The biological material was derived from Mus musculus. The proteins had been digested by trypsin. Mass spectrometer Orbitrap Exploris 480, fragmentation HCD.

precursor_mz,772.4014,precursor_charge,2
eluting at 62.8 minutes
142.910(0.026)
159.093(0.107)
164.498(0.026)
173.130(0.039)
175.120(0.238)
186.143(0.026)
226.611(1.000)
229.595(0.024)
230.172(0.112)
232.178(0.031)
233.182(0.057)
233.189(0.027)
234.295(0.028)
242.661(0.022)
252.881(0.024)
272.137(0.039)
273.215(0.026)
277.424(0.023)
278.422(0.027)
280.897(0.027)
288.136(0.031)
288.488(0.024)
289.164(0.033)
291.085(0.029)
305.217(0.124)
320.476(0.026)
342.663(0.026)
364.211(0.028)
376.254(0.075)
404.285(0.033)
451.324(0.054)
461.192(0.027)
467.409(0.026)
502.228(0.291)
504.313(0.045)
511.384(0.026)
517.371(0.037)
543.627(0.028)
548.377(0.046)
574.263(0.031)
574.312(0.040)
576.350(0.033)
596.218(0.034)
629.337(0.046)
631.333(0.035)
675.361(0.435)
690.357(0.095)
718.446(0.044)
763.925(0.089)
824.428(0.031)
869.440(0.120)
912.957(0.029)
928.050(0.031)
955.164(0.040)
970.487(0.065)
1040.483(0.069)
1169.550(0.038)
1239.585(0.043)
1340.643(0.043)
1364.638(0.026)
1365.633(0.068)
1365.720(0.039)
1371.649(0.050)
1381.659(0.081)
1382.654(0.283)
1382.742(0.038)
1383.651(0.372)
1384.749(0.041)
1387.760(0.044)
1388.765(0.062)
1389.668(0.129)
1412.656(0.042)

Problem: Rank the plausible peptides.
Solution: (+304.21)-AQSYDTWVNR - high

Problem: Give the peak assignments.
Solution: 159.093 -> immonium W; 175.120 -> y(1); 272.137 -> y(2)-NH3; 289.164 -> y(2); 305.217 -> whole tag; 376.254 -> b(1); 504.313 -> b(2); 574.312 -> y(4); 675.361 -> y(5); 869.440 -> b(5); 970.487 -> b(6); 1040.483 -> y(8)

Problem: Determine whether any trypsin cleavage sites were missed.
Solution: No site was missed.

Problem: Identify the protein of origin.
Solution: Lysine-specific demethylase 5A (Kdm5a, Q3UXZ9), residues 736 to 745.